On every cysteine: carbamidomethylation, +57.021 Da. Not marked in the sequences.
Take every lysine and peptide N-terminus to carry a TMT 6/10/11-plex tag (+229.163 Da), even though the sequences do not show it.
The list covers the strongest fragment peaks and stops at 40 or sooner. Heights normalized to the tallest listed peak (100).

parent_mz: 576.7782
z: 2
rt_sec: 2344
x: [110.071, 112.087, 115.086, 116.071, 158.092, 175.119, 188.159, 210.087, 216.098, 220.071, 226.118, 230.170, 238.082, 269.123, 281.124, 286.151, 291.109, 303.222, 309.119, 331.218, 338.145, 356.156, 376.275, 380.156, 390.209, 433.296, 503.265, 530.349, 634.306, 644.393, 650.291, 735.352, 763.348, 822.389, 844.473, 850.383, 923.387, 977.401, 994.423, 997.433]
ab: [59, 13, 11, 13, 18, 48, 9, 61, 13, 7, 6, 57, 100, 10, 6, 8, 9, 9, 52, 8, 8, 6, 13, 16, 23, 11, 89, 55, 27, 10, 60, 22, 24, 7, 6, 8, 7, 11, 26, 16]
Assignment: TGDMESQR, probability 99%
Precursor error: -2.2 ppm | Bond coverage: 6 of 7 | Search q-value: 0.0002 | Protein's organism: Homo sapiens | Neutral mass: 1151.542 Da | Stretches of unproven order: G2-D3
Identified fragments: 112.087 (Imm-R-NH3), 158.092 (y1-NH3), 175.119 (y1), 230.170 (cleaved tag), 286.151 (y2-NH3), 303.222 (a1), 331.218 (b1), 390.209 (y3), 503.265 (b3), 634.306 (b4), 650.291 (y5), 735.352 (a5), 763.348 (b5), 822.389 (a6), 850.383 (b6)

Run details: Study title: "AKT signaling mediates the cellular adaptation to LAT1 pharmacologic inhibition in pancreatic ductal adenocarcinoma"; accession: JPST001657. Material from Homo sapiens was analysed. Experimental condition: strain: MIA PaCa-2; material: cells. The proteins underwent trypsin digestion. Mass spectrometer: Q Exactive.